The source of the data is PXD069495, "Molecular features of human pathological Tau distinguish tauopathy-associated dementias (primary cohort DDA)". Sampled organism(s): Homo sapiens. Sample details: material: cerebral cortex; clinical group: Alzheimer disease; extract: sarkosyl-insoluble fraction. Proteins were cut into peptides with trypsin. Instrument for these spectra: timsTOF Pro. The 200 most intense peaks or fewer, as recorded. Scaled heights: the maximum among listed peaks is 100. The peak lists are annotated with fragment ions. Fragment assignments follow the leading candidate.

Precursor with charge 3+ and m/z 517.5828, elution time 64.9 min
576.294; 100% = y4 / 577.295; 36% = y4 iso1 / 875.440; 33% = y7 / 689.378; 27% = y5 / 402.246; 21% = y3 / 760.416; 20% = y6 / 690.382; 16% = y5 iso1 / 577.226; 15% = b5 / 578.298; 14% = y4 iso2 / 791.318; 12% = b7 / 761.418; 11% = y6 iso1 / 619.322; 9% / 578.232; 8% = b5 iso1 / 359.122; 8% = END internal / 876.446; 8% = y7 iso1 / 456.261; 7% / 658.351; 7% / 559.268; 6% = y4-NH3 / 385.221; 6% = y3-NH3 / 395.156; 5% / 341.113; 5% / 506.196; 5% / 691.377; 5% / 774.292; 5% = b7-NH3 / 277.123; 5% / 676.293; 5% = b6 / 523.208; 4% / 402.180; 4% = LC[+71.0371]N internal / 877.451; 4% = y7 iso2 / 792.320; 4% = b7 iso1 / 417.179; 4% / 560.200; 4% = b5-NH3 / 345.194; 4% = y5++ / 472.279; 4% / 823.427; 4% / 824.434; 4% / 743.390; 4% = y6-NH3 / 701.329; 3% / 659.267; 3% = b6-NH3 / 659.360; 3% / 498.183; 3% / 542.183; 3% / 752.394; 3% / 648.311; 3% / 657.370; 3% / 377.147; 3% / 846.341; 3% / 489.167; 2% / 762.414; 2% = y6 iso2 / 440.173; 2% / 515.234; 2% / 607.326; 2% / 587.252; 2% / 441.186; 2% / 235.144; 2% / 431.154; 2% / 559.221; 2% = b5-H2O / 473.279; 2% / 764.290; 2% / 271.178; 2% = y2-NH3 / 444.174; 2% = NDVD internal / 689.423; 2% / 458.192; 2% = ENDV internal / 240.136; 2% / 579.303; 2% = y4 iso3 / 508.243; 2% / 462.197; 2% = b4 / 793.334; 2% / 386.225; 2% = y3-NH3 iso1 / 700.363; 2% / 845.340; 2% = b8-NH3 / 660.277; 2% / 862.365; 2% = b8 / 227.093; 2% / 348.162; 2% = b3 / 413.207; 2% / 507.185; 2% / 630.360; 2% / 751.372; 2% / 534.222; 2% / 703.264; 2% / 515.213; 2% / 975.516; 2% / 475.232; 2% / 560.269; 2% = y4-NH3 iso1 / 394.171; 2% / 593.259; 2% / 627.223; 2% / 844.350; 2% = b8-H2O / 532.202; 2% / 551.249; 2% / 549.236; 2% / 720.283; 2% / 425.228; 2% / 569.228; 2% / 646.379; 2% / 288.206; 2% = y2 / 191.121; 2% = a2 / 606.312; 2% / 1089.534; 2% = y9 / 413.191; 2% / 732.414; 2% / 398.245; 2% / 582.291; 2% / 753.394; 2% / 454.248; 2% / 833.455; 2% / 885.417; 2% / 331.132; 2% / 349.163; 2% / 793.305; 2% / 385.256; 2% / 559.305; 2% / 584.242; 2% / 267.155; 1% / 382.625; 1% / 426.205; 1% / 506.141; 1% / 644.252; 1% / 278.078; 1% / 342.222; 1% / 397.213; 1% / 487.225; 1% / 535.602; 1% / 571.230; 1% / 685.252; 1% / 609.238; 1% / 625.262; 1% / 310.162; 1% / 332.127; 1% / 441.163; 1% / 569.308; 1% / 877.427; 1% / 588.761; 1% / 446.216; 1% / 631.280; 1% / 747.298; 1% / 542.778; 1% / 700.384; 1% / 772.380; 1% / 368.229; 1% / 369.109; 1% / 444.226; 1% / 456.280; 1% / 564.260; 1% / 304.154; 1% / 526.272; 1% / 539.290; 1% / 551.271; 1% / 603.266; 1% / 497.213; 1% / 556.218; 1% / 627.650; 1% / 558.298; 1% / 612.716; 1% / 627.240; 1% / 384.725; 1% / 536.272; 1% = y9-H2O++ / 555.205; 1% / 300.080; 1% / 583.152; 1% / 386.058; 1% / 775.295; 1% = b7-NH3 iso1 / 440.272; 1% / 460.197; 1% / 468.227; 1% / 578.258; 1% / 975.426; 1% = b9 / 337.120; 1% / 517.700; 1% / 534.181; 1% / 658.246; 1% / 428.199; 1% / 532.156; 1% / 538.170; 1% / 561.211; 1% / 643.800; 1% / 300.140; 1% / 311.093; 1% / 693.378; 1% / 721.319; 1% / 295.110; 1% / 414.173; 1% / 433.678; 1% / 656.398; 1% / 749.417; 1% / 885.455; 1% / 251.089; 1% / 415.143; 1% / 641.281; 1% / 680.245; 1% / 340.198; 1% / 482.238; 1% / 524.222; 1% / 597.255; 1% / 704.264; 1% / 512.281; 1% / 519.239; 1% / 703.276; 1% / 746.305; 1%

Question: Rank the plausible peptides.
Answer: AFENDVDALC[+71.0371]NLR
Confidence in the match: 0.99
Other possibilities: none

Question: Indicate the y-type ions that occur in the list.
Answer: y2, y3, y4, y5, y6, y7 and y9.

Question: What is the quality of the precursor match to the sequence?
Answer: The deviation from the calculated m/z of 517.5804 is +4.6 ppm.